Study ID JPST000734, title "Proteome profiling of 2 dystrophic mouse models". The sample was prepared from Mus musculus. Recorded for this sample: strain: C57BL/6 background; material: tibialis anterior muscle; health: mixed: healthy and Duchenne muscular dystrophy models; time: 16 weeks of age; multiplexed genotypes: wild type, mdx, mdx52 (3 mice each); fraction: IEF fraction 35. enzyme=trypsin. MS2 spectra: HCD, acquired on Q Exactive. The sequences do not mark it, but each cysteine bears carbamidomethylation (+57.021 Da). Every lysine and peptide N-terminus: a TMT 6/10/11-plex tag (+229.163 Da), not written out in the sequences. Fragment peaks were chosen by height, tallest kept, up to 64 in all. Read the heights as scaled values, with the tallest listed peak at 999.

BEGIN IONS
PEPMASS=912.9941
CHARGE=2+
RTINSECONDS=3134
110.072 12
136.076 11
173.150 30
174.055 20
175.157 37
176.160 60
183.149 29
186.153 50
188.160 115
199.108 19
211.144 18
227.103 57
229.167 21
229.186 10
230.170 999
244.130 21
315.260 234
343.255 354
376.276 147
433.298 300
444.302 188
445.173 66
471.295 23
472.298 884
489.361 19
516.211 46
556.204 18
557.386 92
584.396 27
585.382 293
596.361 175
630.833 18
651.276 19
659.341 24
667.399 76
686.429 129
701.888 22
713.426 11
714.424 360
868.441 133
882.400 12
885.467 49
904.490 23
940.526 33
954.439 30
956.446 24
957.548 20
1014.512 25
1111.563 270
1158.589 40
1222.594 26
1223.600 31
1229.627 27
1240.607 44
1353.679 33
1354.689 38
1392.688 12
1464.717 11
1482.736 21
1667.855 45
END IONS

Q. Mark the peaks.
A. 136.08 is imm. Y, 199.11 is internal EP-CO, 227.10 is internal EP, 230.17 is intact tag, 315.26 is a1, 343.26 is b1, 376.28 is y1, 433.30 is y2, 444.30 is a2, 445.17 is internal PEW(+31.99), 472.30 is b2, 516.21 is internal PEW(+31.99)A, 557.39 is a3, 585.38 is b3, 596.36 is y3, 667.40 is y4, 686.43 is a4, 714.42 is b4, 868.44 is y5-NH3, 885.47 is y5, 940.53 is b6, 1014.51 is y6, 1111.56 is y7, 1158.59 is b7, 1222.59 is y8-H2O, 1223.60 is y8-H2O iso1, 1229.63 is b8, 1240.61 is y8, 1353.68 is y9, 1354.69 is y9 iso1, 1392.69 is b9, 1464.72 is y10-H2O, 1482.74 is y10

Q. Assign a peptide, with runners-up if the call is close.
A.
1. LEIEPEW(+31.99)AYGK: 90%

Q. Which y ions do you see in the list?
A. y1, y2, y3, y4, y5, y6, y7, y8, y9 and y10.